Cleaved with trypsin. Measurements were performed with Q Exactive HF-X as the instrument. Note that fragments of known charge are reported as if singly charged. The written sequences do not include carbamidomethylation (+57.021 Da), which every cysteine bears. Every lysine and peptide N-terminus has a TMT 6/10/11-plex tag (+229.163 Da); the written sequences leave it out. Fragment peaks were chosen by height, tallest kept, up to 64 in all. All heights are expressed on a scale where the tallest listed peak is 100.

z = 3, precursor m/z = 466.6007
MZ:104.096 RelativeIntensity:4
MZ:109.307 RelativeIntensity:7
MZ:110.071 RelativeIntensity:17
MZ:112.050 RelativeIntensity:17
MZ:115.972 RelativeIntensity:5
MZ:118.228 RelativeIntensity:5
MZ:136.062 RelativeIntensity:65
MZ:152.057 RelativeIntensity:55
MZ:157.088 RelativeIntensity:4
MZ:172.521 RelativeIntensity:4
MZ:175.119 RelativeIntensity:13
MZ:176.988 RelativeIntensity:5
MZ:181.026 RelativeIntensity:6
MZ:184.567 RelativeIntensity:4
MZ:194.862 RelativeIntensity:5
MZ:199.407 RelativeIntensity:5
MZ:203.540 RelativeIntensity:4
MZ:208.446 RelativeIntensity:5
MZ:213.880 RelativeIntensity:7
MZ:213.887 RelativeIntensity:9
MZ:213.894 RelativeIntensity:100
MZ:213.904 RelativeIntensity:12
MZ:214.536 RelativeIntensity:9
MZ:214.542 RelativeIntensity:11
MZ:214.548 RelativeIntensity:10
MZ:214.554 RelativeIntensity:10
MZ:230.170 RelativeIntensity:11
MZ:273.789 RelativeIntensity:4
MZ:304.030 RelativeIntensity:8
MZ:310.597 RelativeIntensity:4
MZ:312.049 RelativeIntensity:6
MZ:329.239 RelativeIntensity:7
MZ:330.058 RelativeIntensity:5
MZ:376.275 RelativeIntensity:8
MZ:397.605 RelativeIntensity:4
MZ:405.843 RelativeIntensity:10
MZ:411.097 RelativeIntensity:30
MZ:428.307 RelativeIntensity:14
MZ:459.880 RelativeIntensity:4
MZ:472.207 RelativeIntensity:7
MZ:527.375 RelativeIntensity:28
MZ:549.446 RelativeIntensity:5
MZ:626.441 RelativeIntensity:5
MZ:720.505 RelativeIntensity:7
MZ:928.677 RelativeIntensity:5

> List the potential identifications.
VVVVASAAHCR
Confidence: very strong

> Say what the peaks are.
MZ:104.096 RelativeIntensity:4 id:none
MZ:109.307 RelativeIntensity:7 id:none
MZ:110.071 RelativeIntensity:17 id:imm. H
MZ:112.050 RelativeIntensity:17 id:none
MZ:115.972 RelativeIntensity:5 id:none
MZ:118.228 RelativeIntensity:5 id:none
MZ:136.062 RelativeIntensity:65 id:none
MZ:152.057 RelativeIntensity:55 id:none
MZ:157.088 RelativeIntensity:4 id:none
MZ:172.521 RelativeIntensity:4 id:none
MZ:175.119 RelativeIntensity:13 id:y1
MZ:176.988 RelativeIntensity:5 id:none
MZ:181.026 RelativeIntensity:6 id:none
MZ:184.567 RelativeIntensity:4 id:none
MZ:194.862 RelativeIntensity:5 id:none
MZ:199.407 RelativeIntensity:5 id:none
MZ:203.540 RelativeIntensity:4 id:none
MZ:208.446 RelativeIntensity:5 id:none
MZ:213.880 RelativeIntensity:7 id:none
MZ:213.887 RelativeIntensity:9 id:none
MZ:213.894 RelativeIntensity:100 id:none
MZ:213.904 RelativeIntensity:12 id:none
MZ:214.536 RelativeIntensity:9 id:none
MZ:214.542 RelativeIntensity:11 id:none
MZ:214.548 RelativeIntensity:10 id:none
MZ:214.554 RelativeIntensity:10 id:none
MZ:230.170 RelativeIntensity:11 id:intact tag
MZ:273.789 RelativeIntensity:4 id:none
MZ:304.030 RelativeIntensity:8 id:none
MZ:310.597 RelativeIntensity:4 id:none
MZ:312.049 RelativeIntensity:6 id:none
MZ:329.239 RelativeIntensity:7 id:b1
MZ:330.058 RelativeIntensity:5 id:none
MZ:376.275 RelativeIntensity:8 id:none
MZ:397.605 RelativeIntensity:4 id:none
MZ:405.843 RelativeIntensity:10 id:none
MZ:411.097 RelativeIntensity:30 id:none
MZ:428.307 RelativeIntensity:14 id:b2
MZ:459.880 RelativeIntensity:4 id:none
MZ:472.207 RelativeIntensity:7 id:y3
MZ:527.375 RelativeIntensity:28 id:b3
MZ:549.446 RelativeIntensity:5 id:none
MZ:626.441 RelativeIntensity:5 id:b4
MZ:720.505 RelativeIntensity:7 id:none
MZ:928.677 RelativeIntensity:5 id:none

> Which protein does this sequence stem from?
Dehydrogenase/reductase SDR family member 13 (DHRS13, Q6UX07), residues 165 to 175.